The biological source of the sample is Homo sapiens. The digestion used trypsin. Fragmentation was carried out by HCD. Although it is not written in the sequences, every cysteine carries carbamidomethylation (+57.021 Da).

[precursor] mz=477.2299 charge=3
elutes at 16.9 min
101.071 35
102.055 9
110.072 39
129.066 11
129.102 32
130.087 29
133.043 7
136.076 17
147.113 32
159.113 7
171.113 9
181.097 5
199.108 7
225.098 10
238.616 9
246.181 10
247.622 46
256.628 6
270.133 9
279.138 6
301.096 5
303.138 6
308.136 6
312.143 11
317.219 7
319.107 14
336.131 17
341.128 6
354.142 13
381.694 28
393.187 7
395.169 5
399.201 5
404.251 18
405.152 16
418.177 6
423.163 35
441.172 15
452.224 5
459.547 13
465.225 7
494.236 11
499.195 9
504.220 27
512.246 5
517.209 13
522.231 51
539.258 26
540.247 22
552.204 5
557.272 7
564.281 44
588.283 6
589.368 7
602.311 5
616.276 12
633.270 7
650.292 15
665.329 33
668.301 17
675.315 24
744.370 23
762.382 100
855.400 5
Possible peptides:
1. ESHSVQPTCSAVK - 0.99
Molecular formula: C58H96N18O22S; Explained intensity: 69%; From protein: PR domain zinc finger protein 2 (PRDM2, Q13029); Residues whose order the peaks leave open: E1-H3
Peak annotations: 101.07 is Imm-Q; 102.06 is a1; 110.07 is Imm-H; 129.10 is y1-H2O; 130.09 is y1-NH3; 133.04 is Imm-C(cam); 147.11 is y1; 159.11 is y3^2; 171.11 is internal-AV; 181.10 is internal-PT-H2O; 199.11 is internal-PT; 225.10 is internal-SH; 246.18 is y2; 301.10 is internal-CSA-H2O; 317.22 is y3; 319.11 is internal-CSA; 336.13 is b3-H2O; 354.14 is b3; 381.69 is y7^2; 404.25 is y4; 418.18 is internal-CSAV; 423.16 is b4-H2O; 441.17 is b4; 452.22 is internal-HSVQ; 512.25 is a5; 517.21 is internal-PTCSA; 522.23 is b5-H2O; 540.25 is b5; 564.28 is y5; 616.28 is internal-PTCSAV; 650.29 is b6-H2O; 665.33 is y6; 668.30 is b6; 744.37 is y7-H2O; 762.38 is y7